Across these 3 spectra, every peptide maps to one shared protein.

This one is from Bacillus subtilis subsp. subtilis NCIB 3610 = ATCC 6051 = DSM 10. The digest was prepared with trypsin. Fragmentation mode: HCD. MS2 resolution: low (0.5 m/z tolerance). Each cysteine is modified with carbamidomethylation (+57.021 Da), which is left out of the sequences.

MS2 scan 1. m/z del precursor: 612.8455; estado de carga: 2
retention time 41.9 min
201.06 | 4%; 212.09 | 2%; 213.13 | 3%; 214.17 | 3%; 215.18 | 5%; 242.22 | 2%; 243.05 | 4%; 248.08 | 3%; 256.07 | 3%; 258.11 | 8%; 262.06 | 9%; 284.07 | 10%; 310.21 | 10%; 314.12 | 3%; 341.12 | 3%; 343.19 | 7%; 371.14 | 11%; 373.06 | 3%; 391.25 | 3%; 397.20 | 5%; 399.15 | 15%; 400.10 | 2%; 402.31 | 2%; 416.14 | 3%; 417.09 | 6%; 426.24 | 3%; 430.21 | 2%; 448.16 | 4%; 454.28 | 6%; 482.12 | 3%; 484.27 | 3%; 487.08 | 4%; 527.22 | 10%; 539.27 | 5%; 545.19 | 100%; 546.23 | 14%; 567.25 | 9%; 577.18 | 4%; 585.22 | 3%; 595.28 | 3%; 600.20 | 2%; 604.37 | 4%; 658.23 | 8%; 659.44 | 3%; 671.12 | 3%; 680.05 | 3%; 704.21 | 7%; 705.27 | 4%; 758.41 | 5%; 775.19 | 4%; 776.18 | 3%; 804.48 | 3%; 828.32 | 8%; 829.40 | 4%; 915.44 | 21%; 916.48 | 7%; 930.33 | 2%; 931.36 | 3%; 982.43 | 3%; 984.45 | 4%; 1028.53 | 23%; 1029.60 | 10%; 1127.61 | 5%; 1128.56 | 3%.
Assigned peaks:
262.06: y2 +DK
391.25: y3 +E
448.16: y4 +G
545.19: y5 +P
658.23: y6 +I
828.32: y8 +GL
915.44: y9 +S
1028.53: y10 +I
1127.61: y11 +V
310.21: b3 +PVI
397.20: b4 +S
454.28: b5 +G
567.25: b6 +L
373.06: y3-H2O
430.21: y4-H2O
527.22: y5-H2O
426.24: a5
539.27: a6
546.23: y5 13C
829.40: y8 13C
916.48: y9 13C
1029.60: y10 13C
1128.56: y11 13C
Best candidate: PVISGLIPGEDK (0.99)

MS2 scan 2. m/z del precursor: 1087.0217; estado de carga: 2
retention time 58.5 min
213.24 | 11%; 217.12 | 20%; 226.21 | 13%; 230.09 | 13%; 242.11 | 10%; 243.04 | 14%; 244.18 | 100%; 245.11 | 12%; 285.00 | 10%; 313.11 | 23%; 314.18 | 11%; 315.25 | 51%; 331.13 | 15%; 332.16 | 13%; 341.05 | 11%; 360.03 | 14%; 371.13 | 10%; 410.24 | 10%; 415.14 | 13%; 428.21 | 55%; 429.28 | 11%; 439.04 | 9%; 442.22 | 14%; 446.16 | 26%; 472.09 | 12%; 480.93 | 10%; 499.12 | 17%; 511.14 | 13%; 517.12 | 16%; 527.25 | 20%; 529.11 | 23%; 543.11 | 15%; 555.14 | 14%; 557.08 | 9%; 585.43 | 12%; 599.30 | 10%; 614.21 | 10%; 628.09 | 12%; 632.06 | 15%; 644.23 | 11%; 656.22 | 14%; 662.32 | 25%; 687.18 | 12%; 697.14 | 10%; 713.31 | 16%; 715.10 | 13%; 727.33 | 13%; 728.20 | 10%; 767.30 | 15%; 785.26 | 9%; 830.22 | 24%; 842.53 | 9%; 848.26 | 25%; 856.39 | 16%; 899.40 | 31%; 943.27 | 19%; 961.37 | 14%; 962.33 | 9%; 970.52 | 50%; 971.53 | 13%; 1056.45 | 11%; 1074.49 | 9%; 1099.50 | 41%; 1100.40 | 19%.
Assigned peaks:
244.18: y2 +PK
315.25: y3 +A
428.21: y4 +L
527.25: y5 +V
713.31: y6 +W
842.53: y7 +E
899.40: y8 +G
970.52: y9 +A
1099.50: y10 +E
217.12: b2 +SE
446.16: b5 +DGG
662.32: b7 +TD
848.26: b9 +AD
961.37: b10 +I
1074.49: b11 +L
226.21: y2-H2O
410.24: y4-H2O
371.13: b4-H2O
529.11: b6-H2O
644.23: b7-H2O
715.10: b8-H2O
830.22: b9-H2O
943.27: b10-H2O
1056.45: b11-H2O
429.28: y4 13C
962.33: b10 13C
971.53: y9 13C
1100.40: y10 13C
Best candidate: SEDGGTDADILEAGEWVLAPK (0.99)

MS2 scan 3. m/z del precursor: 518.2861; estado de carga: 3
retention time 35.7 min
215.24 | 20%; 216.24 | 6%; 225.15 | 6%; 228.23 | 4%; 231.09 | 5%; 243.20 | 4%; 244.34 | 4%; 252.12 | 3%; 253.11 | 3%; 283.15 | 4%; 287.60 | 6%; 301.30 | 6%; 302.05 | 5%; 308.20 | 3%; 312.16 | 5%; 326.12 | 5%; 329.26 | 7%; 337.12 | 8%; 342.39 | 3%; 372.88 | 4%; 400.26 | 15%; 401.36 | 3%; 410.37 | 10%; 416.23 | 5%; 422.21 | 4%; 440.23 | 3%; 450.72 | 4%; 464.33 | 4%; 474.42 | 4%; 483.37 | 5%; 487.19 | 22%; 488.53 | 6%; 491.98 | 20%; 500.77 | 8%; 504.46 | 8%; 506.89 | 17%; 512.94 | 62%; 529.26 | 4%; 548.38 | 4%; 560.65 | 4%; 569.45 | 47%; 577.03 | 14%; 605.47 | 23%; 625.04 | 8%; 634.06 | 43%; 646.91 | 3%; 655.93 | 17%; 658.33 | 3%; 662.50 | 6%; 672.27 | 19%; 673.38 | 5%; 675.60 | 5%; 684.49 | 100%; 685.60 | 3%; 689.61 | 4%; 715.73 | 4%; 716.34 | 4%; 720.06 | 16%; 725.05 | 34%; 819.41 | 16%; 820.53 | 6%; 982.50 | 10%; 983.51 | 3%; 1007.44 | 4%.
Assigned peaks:
329.26: y3 +PGR
658.33: y6 +EIS
464.33: y8(2+) +LR
634.06: y11(2+) +ELP
684.49: y12(2+) +T
720.06: y13(2+) +A
215.24: y2-NH3
625.04: y11-H2O(2+)
512.94: y9(2+) or b9(2+)
569.45: y10(2+) or b10(2+)
Best candidate: NATELPLREISPGR (0.99)

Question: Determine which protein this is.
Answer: Bacillopeptidase F (bpr, P16397).

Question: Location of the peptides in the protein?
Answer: SEDGGTDADILEAGEWVLAPK (308-328), PVISGLIPGEDK (1328-1339), NATELPLREISPGR (1376-1389).

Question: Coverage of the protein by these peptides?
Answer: 3% coverage, from 47 of 1433 residues.